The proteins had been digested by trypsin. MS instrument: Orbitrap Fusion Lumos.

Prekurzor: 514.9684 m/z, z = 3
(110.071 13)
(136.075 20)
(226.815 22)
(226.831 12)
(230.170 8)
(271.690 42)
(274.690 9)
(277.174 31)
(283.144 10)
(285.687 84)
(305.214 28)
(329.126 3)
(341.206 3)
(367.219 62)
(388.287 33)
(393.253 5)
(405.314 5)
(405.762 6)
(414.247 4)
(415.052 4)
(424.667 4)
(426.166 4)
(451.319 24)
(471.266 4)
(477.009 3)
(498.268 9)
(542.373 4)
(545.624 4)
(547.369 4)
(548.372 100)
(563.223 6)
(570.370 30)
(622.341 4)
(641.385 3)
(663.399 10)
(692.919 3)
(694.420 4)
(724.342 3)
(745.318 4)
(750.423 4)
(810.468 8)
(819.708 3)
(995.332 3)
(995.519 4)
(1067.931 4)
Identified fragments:
  451.319 y1 +K(tmtpro)
  548.372 y2 +P
  274.690 y2²⁺
  663.399 y3 +D
  810.468 y4 +F
  570.370 b2 +K(tmtpro)H
  285.687 b2²⁺
  367.219 b3²⁺ +Y
  995.519 b5 +FD
  498.268 b5²⁺
  277.174 b2-NH3²⁺
  405.314 a1
  542.373 a2
  426.166 YFD internal
  563.223 HYFD internal
  110.071 imm H
  136.075 imm Y
  305.214 whole tag
Top hit: K(tmtpro)HYFDPK(tmtpro), tentative, 40%; else (tmtpro)-KHYFDPK(tmtpro), doubtful, 30%; else something else, doubtful, 30%
These differ only in where the modification sits.
Neutral mass: 1541.883 Da